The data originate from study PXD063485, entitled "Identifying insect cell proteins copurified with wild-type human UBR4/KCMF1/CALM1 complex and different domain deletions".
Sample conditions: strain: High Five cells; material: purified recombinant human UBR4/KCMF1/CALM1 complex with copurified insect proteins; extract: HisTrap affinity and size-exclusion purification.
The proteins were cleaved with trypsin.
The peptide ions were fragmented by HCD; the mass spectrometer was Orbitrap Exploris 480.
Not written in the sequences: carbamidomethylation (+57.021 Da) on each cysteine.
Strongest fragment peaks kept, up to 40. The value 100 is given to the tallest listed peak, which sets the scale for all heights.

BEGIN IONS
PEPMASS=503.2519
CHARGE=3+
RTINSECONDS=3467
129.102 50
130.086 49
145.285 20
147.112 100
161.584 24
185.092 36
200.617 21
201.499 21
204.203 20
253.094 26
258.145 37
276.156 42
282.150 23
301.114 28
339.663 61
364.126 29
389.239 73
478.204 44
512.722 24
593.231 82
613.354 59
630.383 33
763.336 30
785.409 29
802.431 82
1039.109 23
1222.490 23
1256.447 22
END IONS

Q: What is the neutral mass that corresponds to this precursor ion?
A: 1506.734 Da, where the mass equals 3 times (m/z − 1.00728).

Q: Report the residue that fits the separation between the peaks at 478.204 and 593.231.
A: The gap amounts to 115.027; the matching residue is aspartate (D) at residue mass 115.027.

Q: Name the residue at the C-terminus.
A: Lysine, K.

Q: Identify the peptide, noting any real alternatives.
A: DPQHDIGDQILEK
Reliability: very high
Close rivals: nothing close

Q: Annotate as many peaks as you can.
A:
| m/z | ion |
|---|---|
| 147.112 | y1 |
| 593.231 | b5 |
| 802.431 | y7 |
| 389.239 | y3 |
| 613.354 | y5-NH3 |
| 129.102 | y1-H2O |
| 130.086 | y1-NH3 |
| 478.204 | b4 |
| 276.156 | y2 |
| 258.145 | y2-H2O |
| 185.092 | a2 |
| 630.383 | y5 |
| 763.336 | b7 |
| 785.409 | y7-NH3 |
| 301.114 | internal GDQ |
| 253.094 | internal HD |